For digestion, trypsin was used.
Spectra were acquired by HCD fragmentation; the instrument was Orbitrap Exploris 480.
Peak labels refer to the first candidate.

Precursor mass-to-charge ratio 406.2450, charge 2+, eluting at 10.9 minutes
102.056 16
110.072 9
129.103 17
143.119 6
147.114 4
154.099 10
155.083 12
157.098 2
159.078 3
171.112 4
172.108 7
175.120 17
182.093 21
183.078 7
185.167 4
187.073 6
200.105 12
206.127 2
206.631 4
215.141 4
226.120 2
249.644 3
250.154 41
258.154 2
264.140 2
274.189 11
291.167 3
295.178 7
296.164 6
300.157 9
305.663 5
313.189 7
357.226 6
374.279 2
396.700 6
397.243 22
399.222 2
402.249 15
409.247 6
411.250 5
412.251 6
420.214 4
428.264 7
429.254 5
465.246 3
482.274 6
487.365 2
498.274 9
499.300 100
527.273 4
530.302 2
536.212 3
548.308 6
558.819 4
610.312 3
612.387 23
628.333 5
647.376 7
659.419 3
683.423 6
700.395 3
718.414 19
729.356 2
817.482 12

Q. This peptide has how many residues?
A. 8 residues.

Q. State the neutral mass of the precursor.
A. 810.475 Da, which is the difference m/z − 1.00728 multiplied by 2.

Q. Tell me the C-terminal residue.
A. R = arginine.

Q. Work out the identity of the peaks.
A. 175.120 = y1 +R | 274.189 = y2 +V | 402.249 = y4 +GA | 499.300 = y5 +P | 250.154 = y5++ | 612.387 = y6 +L | 683.423 = y7 +A | 200.105 = b2 +QA | 313.189 = b3 +L | 482.274 = y5-NH3 | 182.093 = b2-H2O | 183.078 = b2-NH3 | 295.178 = b3-H2O | 296.164 = b3-NH3 | 172.108 = a2 | 397.243 = prec-H2O++ | 143.119 = AV-CO internal | 155.083 = PG internal | 171.112 = AV internal | 226.120 = PGA internal

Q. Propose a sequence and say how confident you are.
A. QALPGAVR [0.99]
Further peaks fit a co-eluting peptide: VGEIVAVKEGSK, 3+, precursor 405.91. Ions: 147.114 = y1 | 157.098 = b2 | 291.167 = y3 | 420.214 = y4 | 548.308 = y5 | 647.376 = y6 | 718.414 = y7 | 817.482 = y8